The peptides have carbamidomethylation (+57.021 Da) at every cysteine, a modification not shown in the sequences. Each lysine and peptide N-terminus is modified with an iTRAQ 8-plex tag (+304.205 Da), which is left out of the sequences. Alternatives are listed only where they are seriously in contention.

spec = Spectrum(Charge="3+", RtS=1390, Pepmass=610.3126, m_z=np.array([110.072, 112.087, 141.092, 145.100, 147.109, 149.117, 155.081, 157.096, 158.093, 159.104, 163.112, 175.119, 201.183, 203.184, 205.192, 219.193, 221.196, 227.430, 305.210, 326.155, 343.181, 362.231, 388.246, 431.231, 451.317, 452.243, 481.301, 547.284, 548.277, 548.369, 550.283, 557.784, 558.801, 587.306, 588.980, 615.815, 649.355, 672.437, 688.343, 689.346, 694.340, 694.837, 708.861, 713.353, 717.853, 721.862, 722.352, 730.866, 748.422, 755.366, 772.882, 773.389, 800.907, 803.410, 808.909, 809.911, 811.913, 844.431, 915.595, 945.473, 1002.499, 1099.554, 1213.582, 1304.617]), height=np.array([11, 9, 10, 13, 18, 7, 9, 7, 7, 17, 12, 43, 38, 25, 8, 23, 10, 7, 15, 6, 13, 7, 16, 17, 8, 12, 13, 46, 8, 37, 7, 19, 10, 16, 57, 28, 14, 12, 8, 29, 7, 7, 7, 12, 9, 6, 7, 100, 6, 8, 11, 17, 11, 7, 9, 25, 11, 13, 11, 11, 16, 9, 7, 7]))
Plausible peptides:
* M[Oxidation]FGGPGTASRPSSTR: 0.99
Modifications: oxidation on M1; Chemical formula: C69[13C]7H125N24[15N]O25S; Matched intensity: 38%; Cleavages seen: 7 of 14; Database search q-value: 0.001; Observed mass: 1827.916 Da; Order not fixed by the main ion series: P5-T7, A8-R10, P11-T14
Marked peaks: 112.087: immonium R-NH3, 158.093: y1-NH3, 175.119: y1, 305.210: intact tag, 431.231: y8++, 452.243: b1, 547.284: y5, 550.283: y11-NH3++, 558.801: y11++, 587.306: y12++, 588.980: precursor-CH4SO+++, 615.815: y13++, 689.346: y14++, 713.353: b4, 773.389: y7-NH3, 844.431: y8-NH3, 945.473: y9-NH3, 1002.499: y10-NH3, 1099.554: y11-NH3, 1213.582: y13-NH3

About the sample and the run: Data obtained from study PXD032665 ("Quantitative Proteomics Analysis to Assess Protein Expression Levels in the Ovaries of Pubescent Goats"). Origin (species): Capra hircus. Conditions of this sample: strain: Anhui white goat; material: ovary; itraq mix: prepubertal and pubertal ovaries. Proteins were digested with trypsin. Analysis was carried out on Q Exactive HF.